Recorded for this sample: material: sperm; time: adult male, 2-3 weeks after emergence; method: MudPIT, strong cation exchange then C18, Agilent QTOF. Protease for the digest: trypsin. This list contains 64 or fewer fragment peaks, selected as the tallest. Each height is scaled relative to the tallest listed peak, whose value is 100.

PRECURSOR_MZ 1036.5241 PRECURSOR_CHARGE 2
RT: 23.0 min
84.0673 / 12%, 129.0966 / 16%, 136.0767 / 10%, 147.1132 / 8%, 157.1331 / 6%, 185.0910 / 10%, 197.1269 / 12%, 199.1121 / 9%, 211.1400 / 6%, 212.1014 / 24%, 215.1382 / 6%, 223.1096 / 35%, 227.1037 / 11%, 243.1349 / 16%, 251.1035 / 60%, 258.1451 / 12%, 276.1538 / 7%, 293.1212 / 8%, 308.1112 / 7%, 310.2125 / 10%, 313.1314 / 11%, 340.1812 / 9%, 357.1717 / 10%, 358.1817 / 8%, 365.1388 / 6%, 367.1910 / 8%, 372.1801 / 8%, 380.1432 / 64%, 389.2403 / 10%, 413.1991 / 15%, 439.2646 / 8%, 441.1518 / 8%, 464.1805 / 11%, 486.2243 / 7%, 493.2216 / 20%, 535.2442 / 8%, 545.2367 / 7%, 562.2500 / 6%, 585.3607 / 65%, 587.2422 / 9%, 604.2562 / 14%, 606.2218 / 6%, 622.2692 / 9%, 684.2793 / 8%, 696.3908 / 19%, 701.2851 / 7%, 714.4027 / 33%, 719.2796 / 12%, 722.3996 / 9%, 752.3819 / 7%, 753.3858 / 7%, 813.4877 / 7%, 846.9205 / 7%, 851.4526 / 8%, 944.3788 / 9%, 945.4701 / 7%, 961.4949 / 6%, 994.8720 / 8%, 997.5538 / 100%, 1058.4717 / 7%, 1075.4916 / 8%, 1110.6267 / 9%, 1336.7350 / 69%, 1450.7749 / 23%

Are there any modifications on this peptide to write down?
Negative.

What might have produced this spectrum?
SYELENPELPSVEPVLEK [very high]

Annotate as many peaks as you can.
immonium Y (136.0767), y1 (147.1132), int. PS (185.0910), int. PV (197.1269), int. LP (211.1400), int. NP (212.1014), int. EL-CO (215.1382), a2 (223.1096), int. PE (227.1037), int. EL (243.1349), b2 (251.1035), y2-H2O (258.1451), y2 (276.1538), int. PVL (310.2125), int. PEL (340.1812), int. LEN (357.1717), int. ELE (372.1801), b3 (380.1432), y3 (389.2403), int. PSVE (413.1991), int. ELEN (486.2243), b4 (493.2216), int. YELE (535.2442), y5 (585.3607), b5-H2O (604.2562), b5 (622.2692), y6-H2O (696.3908), y6 (714.4027), b6-NH3 (719.2796), y9 (997.5538), b9-NH3 (1058.4717), b9 (1075.4916), y10 (1110.6267), y12 (1336.7350), y13 (1450.7749)

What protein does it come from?
Uncharacterized protein LOC102655436 (LOC102655436, A0A7M7MSH4), residues 2385 to 2402.